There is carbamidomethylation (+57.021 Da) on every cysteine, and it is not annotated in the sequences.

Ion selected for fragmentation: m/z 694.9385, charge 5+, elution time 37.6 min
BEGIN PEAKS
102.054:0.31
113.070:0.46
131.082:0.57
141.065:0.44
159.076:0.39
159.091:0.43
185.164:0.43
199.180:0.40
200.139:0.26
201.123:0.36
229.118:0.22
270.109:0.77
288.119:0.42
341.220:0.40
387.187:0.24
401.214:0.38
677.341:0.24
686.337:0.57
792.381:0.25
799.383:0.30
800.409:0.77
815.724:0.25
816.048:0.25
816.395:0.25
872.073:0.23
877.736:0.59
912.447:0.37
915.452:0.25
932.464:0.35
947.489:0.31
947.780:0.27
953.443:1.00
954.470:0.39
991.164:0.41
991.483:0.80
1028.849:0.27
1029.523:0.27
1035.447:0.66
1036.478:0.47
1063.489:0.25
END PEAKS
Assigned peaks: 401.214 y3 | 1035.447 y8 | 877.736 y20+++ | 953.443 y22+++ | 159.076 b2 | 288.119 b3 | 387.187 b4 | 141.065 b2-H2O | 270.109 b3-H2O | 131.082 a2 | 341.220 internal IIN | 102.054 imm E | 159.091 imm W
First choice: GTEVIINLWALHHNEKEWHQPDQFM[+15.9949]PER
Probability correct: 90%
Mods: oxidation on M25; Theoretical neutral mass: 3469.6626 Da; Share of listed intensity explained: 41%; Protein: Steroid 17-alpha-hydroxylase/17,20 lyase (CYP17A1, P05093); Neutral mass: 3469.656 Da

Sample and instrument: Organism: Homo sapiens. Digestion protease: trypsin. Ion dissociation was performed by HCD.